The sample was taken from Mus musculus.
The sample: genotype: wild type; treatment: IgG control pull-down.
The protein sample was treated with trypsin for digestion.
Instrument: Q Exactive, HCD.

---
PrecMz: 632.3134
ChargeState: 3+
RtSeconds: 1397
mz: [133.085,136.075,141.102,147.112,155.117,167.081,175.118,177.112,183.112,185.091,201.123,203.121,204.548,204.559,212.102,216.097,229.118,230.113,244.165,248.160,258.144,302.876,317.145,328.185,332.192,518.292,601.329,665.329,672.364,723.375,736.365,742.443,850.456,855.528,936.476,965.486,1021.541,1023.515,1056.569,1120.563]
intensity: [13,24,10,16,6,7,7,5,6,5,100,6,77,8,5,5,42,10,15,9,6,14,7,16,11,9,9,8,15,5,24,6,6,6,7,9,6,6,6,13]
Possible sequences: {"DIVMTQSPSSLAM(ox)SVGQK": "99%"}
Mods: oxidation on M13 | Calculated mass: 1893.9176 Da | Mass error: +0.4 ppm | Intensity explained: 58% | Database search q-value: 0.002 | Observed mass: 1893.918 Da | Cleavage: one end was not made by the enzyme | Residues the ladder does not order: D1-I2, M4-S7, S10-L11, S14-V15, G16-Q17
Annotation:
y1	147.112
y3	332.192
y5	518.292
y6	665.329
y7	736.365
y9	936.476
y10	1023.515
y11	1120.563
b2	229.118
b3	328.185
y2-NH3	258.144
y6-CH4SO	601.329
y7-CH4SO	672.364
y11-CH4SO	1056.569
a2	201.123
int SP-H2O	167.081
int SP	185.091
int TQ-H2O	212.102
int QS	216.097
int TQ	230.113
int TQS	317.145